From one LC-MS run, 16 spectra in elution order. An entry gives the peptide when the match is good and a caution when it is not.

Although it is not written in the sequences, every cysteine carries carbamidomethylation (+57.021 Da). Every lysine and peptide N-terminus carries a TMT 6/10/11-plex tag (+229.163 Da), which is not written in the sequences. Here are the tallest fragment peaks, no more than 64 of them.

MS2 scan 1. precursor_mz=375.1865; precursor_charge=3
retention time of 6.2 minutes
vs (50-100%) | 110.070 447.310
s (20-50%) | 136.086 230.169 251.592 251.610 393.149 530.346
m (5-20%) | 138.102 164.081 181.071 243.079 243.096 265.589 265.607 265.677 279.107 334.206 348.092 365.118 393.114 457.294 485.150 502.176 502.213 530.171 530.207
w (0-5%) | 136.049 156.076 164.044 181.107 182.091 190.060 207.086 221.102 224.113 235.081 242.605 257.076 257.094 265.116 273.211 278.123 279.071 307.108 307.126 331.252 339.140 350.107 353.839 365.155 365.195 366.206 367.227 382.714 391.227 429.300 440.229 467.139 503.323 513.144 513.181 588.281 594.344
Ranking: not identified
Neutral mass: 1122.538 Da

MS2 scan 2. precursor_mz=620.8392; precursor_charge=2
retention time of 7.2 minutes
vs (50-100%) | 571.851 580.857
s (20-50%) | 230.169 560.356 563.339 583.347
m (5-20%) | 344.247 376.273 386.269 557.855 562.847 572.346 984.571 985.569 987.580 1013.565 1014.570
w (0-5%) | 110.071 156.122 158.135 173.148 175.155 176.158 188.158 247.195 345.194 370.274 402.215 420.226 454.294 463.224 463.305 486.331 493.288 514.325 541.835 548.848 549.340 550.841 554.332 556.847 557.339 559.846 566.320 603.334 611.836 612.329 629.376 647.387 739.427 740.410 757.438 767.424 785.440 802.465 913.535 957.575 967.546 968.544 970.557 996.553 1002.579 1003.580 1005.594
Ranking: no reliable match
Neutral mass: 1239.664 Da

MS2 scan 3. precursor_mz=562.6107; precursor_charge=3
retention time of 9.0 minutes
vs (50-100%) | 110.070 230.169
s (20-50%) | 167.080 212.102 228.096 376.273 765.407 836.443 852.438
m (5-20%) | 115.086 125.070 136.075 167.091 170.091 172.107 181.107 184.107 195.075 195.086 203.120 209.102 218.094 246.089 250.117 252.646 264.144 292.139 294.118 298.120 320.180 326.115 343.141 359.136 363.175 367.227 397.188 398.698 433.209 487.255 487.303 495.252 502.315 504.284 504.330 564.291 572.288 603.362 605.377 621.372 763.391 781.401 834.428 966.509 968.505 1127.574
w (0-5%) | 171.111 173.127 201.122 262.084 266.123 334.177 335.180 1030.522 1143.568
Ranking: unknown
Neutral mass: 1684.810 Da

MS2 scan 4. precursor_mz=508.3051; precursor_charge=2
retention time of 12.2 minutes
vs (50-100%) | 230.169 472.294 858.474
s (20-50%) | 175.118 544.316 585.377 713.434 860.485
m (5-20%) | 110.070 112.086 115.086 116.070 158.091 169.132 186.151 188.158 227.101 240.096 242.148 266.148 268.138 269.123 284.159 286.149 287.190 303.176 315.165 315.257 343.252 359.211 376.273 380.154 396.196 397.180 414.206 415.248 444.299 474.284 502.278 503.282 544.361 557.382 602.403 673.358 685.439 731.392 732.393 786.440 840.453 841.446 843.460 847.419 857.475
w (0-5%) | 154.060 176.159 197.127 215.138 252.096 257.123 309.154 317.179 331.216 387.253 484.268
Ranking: unknown
Neutral mass: 1014.596 Da

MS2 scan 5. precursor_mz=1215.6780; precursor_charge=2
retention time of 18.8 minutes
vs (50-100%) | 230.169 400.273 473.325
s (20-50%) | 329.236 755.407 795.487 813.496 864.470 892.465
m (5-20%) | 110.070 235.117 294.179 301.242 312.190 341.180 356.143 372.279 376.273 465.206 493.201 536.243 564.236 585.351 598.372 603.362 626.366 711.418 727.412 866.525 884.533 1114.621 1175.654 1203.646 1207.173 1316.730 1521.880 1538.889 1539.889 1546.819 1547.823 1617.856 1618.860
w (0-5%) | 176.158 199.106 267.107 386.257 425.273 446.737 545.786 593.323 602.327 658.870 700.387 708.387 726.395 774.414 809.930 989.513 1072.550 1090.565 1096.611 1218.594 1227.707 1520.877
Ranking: unassigned
Neutral mass: 2429.341 Da

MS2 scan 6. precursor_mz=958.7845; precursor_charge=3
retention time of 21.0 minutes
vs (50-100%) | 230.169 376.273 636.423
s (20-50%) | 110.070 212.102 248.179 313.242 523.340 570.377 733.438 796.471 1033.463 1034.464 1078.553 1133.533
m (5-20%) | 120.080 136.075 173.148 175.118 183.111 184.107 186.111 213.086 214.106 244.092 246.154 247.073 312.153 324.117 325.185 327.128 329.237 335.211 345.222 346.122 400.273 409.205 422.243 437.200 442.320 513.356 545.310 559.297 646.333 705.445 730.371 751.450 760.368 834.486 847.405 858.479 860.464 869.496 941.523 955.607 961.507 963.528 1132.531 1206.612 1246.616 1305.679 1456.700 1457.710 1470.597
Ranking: unidentified
Neutral mass: 2873.332 Da

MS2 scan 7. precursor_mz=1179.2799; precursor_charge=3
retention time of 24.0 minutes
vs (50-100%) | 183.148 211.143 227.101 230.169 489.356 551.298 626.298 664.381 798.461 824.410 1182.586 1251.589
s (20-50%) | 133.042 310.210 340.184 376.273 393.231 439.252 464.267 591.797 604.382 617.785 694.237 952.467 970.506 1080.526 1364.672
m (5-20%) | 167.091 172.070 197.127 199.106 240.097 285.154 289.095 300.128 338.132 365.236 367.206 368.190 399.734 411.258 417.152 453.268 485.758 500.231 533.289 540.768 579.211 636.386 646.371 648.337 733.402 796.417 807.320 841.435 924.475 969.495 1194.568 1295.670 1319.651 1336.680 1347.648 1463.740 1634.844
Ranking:
1. WKLYSDQCHHNLSLLPPPTELVCNR (confidence 0.50)
Neutral mass: 3534.818 Da
Peak identities: 133.042 (imm C(cam)); 230.169 (tag ion); 591.797 (y10++); 648.337 (y11++); 796.417 (y14-NH3++); 1182.586 (y10+); 1295.670 (y11+)

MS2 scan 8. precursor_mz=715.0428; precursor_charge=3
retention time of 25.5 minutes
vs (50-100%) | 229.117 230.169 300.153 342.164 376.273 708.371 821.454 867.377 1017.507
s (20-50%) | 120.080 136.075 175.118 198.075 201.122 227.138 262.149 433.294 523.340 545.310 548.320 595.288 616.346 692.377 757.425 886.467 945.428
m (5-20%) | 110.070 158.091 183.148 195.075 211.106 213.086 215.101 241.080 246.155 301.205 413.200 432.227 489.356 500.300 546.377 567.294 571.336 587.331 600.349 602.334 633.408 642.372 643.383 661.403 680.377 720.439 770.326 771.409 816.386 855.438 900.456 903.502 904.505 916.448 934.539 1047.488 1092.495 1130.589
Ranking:
1. NVQAEEM[Oxidation]VEFSSGLK isolated at M+1 (confidence 0.90)
Mods: oxidation on M7
Elemental formula: C87[13C]8H154N20[15N]2O31S
Theoretical neutral mass: 2141.1080 Da
Neutral mass: 2142.107 Da (M+1 peak)
Peak identities: 120.080 (imm F); 230.169 (tag ion); 376.273 (y1+); 489.356 (y2+); 546.377 (y3+); 571.336 (b3+); 633.408 (y4+); 642.372 (b4+); 720.439 (y5+); 771.409 (b5+); 900.456 (b6+); 1047.488 (b7+)

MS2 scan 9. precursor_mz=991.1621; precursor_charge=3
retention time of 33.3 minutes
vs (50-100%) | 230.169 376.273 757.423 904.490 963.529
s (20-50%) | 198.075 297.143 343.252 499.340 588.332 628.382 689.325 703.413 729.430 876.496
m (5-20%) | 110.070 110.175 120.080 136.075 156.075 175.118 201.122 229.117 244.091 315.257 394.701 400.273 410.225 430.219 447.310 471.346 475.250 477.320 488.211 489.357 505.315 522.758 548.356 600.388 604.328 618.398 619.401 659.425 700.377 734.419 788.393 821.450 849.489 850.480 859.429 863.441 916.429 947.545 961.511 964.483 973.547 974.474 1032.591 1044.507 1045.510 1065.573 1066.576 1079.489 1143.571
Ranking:
1. NMIPFDQM[Oxidation]TIDDLNEVFPETK (confidence 0.85)
Mods: oxidation on M8
Elemental formula: C126[13C]8H209N27[15N]2O42S2
Theoretical neutral mass: 2970.4760 Da
Neutral mass: 2970.464 Da
Peak identities: 120.080 (imm F); 230.169 (tag ion); 376.273 (y1+); 475.250 (b2+); 477.320 (y2+); 588.332 (b3+); 703.413 (y4+); 850.480 (y5+)
Likely interfering peptide: AEGSDVANAVLDGADCIM[Oxidation]LSGETAK, charge 3, m/z 990.15; its peaks: 447.310 (y2+); 548.356 (y3+); 689.325 (b5+); 734.419 (y5+); 788.393 (b6+); 821.450 (y6+); 859.429 (b7+); 1044.507 (b9+); 1143.571 (b10+)

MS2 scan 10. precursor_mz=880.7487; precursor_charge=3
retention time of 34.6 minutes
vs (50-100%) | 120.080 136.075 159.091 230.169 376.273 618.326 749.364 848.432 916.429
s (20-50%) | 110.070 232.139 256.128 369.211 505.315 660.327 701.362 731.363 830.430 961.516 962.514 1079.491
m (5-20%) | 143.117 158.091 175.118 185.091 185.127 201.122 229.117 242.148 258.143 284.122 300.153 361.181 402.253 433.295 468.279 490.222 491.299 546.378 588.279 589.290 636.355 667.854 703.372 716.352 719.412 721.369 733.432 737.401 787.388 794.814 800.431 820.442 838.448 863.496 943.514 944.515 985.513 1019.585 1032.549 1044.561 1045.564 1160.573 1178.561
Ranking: not identified
Neutral mass: 2639.224 Da

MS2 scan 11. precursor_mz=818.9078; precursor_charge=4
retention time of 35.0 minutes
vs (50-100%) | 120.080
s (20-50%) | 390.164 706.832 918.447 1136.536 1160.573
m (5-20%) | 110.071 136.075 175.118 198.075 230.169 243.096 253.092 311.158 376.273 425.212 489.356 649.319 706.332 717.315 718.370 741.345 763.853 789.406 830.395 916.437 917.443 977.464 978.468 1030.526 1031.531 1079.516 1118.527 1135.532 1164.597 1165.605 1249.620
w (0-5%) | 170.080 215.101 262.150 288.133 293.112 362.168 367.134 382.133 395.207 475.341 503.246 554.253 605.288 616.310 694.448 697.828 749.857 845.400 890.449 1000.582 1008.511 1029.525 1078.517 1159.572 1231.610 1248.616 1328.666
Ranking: no confident match
Neutral mass: 3271.602 Da

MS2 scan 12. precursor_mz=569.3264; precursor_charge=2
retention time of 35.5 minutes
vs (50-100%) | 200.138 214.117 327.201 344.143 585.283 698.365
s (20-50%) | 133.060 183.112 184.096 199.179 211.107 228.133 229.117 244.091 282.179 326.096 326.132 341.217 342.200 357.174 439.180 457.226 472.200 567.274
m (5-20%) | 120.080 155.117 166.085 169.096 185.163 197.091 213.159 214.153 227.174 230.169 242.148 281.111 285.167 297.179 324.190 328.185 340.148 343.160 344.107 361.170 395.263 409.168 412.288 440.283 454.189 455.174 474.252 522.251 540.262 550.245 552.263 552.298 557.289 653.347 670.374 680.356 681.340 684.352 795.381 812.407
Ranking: no confident match
Neutral mass: 1136.638 Da

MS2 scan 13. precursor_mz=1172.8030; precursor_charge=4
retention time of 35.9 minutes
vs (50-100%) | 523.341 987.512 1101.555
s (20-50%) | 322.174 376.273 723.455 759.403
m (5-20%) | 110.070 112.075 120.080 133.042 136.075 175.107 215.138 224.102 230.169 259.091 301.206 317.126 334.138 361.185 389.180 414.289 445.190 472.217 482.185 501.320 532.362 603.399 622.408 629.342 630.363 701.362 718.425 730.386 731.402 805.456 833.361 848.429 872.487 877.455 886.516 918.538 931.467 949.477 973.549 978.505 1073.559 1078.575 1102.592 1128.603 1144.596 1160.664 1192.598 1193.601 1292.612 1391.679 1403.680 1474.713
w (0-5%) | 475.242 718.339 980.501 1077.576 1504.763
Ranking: not identified
Neutral mass: 4687.183 Da

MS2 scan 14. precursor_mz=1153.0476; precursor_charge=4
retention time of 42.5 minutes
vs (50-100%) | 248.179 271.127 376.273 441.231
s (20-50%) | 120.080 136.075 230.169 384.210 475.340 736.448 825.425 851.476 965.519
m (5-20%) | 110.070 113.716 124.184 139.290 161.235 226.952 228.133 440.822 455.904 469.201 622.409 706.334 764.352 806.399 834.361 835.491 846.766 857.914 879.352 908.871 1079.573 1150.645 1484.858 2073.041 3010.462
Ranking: unassigned
Neutral mass: 4608.161 Da

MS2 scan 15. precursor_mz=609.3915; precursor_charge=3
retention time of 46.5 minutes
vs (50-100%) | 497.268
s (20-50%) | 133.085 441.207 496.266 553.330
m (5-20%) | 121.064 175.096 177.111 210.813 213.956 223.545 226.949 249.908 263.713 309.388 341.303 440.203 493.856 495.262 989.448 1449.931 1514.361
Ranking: no reliable match
Neutral mass: 1825.153 Da

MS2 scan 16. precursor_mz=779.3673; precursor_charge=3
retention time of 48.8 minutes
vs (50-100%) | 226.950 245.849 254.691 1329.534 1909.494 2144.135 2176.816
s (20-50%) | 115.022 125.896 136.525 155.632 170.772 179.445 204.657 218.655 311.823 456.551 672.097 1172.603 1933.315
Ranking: not identified
Neutral mass: 2335.080 Da

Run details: They suggest casein labelled with tandem mass tags (TMT) and measured in four runs, possibly as a method or standard test. Cleavage enzyme: trypsin. Fragmentation mode: HCD.